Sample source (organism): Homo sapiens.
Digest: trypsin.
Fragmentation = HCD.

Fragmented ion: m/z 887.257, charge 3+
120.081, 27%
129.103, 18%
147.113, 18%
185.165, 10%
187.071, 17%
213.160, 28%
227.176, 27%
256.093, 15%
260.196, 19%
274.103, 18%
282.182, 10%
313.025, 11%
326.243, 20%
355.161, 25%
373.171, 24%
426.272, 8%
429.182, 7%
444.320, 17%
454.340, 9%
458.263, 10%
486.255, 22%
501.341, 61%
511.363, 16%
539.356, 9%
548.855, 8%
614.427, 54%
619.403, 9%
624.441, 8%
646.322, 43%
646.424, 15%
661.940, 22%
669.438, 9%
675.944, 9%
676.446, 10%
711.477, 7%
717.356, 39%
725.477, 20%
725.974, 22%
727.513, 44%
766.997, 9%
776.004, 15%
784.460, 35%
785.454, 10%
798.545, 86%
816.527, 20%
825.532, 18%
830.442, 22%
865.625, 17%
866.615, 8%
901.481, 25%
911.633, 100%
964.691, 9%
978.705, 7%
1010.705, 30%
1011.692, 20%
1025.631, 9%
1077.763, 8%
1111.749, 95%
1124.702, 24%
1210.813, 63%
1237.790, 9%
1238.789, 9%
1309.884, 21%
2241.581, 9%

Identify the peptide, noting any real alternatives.
ADSVLKGLKLVLLVVTVLALLGALLK
Estimated probability: 0.99

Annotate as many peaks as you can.
  911.633 y9
  1111.749 y11
  798.545 y8
  1210.813 y12
  501.341 y5
  614.427 y6
  727.513 y7
  784.460 b8
  1010.705 y10
  213.160 VL internal
  227.176 LL internal
  355.161 b4-H2O
  373.171 b4
  1124.702 b11
  486.255 b5
  725.974 b14^2+ isotope
  1309.884 y13
  326.243 LVL internal
  816.527 b16-H2O^2+
  725.477 b14^2+
  260.196 y2
  825.532 b16^2+
  147.113 y1
  274.103 b3
  129.103 y1-H2O
  187.071 b2
  444.320 y4
  256.093 b3-H2O
  458.263 a5
  676.446 b13^2+ isotope
  185.165 VL-CO internal
  1238.789 b12 isotope
  1237.790 b12
  454.340 LKLV internal
  675.944 b13^2+
  619.403 b12^2+
  1025.631 b10